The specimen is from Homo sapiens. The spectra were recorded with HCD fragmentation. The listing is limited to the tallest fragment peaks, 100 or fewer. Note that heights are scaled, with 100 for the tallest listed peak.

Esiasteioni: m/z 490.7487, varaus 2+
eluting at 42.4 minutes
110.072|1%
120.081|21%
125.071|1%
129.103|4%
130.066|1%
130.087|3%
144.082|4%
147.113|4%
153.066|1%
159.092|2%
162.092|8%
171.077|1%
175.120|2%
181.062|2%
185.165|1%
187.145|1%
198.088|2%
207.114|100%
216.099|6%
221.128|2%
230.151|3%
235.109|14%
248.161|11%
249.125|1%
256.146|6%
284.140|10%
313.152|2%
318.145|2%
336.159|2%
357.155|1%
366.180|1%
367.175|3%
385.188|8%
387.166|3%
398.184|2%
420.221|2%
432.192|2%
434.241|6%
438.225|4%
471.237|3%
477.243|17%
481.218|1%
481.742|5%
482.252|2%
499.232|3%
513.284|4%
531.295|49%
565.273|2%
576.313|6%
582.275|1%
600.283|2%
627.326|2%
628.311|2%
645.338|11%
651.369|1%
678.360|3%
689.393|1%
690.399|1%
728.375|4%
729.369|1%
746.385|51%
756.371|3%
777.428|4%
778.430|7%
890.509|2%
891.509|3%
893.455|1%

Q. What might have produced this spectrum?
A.
1. SFTNPWTK, 0.99

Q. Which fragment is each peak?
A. F immonium at 120.081 | y1-H2O at 129.103 | y1-NH3 at 130.087 | y1 at 147.113 | W immonium at 159.092 | int TN-H2O at 198.088 | a2 at 207.114 | int TN at 216.099 | int FT-CO at 221.128 | y2-H2O at 230.151 | b2 at 235.109 | y2 at 248.161 | int FT at 249.125 | int PW-CO at 256.146 | int PW at 284.140 | int TNP at 313.152 | b3-H2O at 318.145 | b3 at 336.159 | int PWT-H2O at 367.175 | int PWT at 385.188 | int NPW at 398.184 | b4-H2O at 432.192 | y3 at 434.241 | y7-H2O²⁺ at 438.225 | precursor-H2O²⁺ at 481.742 | int TNPW at 499.232 | y4-H2O at 513.284 | y4 at 531.295 | y5-H2O at 627.326 | y5-NH3 at 628.311 | y5 at 645.338 | y6-H2O at 728.375 | y6 at 746.385 | y7 at 893.455

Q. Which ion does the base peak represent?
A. That peak, m/z 207.114, is a2: the first 2 residues (SF), charge 1+, minus CO.

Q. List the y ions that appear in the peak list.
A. y1, y2, y3, y4, y5, y6 and y7.

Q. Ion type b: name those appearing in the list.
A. b2 and b3.